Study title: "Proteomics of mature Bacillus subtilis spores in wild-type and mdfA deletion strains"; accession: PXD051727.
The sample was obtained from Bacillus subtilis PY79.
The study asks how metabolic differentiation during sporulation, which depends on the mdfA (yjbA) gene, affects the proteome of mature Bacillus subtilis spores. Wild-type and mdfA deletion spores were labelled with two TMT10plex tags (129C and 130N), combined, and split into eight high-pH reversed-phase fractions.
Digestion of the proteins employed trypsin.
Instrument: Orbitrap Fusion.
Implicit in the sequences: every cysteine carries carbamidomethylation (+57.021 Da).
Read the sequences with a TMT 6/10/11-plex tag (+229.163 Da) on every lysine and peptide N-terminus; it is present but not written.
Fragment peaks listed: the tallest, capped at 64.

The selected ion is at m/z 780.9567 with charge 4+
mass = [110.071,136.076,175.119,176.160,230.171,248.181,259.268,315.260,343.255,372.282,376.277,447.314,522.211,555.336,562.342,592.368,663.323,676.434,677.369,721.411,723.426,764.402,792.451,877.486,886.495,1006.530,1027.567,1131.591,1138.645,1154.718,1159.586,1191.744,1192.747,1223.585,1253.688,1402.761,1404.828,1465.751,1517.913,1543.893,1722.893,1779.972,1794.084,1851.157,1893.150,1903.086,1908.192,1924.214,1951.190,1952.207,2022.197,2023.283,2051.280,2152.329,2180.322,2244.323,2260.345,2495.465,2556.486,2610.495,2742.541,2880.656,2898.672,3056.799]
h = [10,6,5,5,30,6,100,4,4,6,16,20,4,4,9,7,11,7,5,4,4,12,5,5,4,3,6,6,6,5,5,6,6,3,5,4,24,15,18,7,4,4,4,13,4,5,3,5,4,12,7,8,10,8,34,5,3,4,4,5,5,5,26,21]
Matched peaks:
376.277,y1 +K
447.314,y2 +A
562.342,y3 +D
677.369,y4 +D
764.402,y5 +S
877.486,y6 +I
1006.530,y7 +E
1903.086,y13
2260.345,y14 +K
2244.323,b13
555.336,b3-CH4SO
1154.718,b6-CH4SO
1851.157,b10-CH4SO
1952.207,b11-CH4SO
2051.280,b12-CH4SO
2180.322,b13-CH4SO
2495.465,b16-CH4SO
2610.495,b17-CH4SO
230.171,intact tag
Sequence: M[Oxidation]IEIEKPKIETVEISDDAK [90%]
Theoretical neutral mass: 3119.7811 Da; Precursor mass error: +5.3 ppm; Bond coverage: 9 of 18; Protein match: DNA-directed RNA polymerase subunit alpha (rpoA, P20429); Location: 1-19; Observed mass: 3119.798 Da
Likely co-fragmented peptide: LYM[Oxidation]SVDM[Oxidation]EGISGLPDDTFVDSGKR/4 at m/z 781.40, with y1 175.119, y4 676.434, y8 1138.645, y11 1465.751, y14 1722.893